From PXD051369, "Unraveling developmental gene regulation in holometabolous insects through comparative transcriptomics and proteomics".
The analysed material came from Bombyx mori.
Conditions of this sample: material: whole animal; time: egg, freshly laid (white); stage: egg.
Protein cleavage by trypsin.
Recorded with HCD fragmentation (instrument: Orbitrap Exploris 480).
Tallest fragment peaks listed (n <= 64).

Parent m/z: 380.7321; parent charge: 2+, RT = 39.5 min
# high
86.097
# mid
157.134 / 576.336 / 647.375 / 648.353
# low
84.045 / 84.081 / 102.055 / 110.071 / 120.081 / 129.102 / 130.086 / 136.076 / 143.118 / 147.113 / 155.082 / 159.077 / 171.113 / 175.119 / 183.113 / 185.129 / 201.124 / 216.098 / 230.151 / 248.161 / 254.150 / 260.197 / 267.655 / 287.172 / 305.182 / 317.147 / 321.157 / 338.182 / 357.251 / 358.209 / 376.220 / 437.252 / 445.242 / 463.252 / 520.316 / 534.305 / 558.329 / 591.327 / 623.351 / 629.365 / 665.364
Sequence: IALSAGTK (prob. 99%)
PTMs: none
Mass error: +0.8 ppm
Bond coverage: 7 of 7
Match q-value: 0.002
Source protein: Dolichyl-diphosphooligosaccharide--protein glycosyltransferase subunit 2 (A0A8R2AKK8)
Precursor neutral mass: 759.450 Da
Fragment matches:
ion	m/z
imm(K-NH3)	84.081
imm(L/I)	86.097
y1-H2O+	129.102
y1-NH3+	130.086
y1+	147.113
a2+	157.134
int SA	159.077
int LS-H2O	183.113
b2+	185.129
int LS	201.124
int SAG	216.098
y2-H2O+	230.151
y2+	248.161
y3-H2O+	287.172
y3+	305.182
int SAGT	317.147
y4-H2O+	358.209
y4+	376.220
y5-H2O+	445.242
y5+	463.252
y6-H2O+	558.329
y6+	576.336
y7-H2O+	629.365
y7+	647.375